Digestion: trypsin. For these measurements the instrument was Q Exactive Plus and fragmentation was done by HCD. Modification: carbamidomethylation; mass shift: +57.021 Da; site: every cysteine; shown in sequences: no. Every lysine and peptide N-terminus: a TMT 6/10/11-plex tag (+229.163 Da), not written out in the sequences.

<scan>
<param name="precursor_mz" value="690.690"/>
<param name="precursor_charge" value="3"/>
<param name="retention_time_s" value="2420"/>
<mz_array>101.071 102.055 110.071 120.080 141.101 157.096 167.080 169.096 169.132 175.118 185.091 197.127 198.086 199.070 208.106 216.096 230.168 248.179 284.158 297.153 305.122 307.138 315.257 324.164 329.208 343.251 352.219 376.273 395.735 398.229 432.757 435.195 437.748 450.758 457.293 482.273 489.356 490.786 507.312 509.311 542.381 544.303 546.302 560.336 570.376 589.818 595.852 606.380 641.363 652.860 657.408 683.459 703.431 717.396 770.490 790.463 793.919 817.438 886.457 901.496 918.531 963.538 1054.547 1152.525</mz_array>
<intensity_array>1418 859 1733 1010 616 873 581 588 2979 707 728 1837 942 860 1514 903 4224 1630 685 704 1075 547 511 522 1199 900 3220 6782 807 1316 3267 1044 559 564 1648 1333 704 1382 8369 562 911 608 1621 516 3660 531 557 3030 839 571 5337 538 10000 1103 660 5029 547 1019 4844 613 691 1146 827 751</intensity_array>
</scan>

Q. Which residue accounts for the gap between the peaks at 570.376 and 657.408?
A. The gap is 87.032, which matches serine (S), residue mass 87.032.

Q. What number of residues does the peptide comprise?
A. Residues: 14.

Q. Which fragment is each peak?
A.
ion	m/z
imm(Q)	101.071
int PA-CO	141.101
int SP-CO	157.096
int SP-H2O	167.080
int PA	169.096
int PV-CO	169.132
int SP	185.091
int PV	197.127
int QS-H2O	198.086
int QS	216.096
tag ion	230.168
int SPV	284.158
int PAQ	297.153
a1+	315.257
b1+	343.251
y4++	352.219
y1+	376.273
y5++	395.735
y6-H2O++	450.758
b2+	457.293
y2+	507.312
a3+	542.381
b3+	570.376
y3+	606.380
b4+	657.408
y4+	703.431
y5+	790.463
b5+	817.438
b6-H3PO4+	886.457
y6-NH3+	901.496
b8-H3PO4+	1054.547
b8+	1152.525

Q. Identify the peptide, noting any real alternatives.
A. {"INISCS[Phospho]PAQSPVMK": 0.99}

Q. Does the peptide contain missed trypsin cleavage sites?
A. None were missed.

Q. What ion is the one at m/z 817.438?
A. The signal at m/z 817.438 is annotated b5+: the first 5 residues (INISC), charge 1+.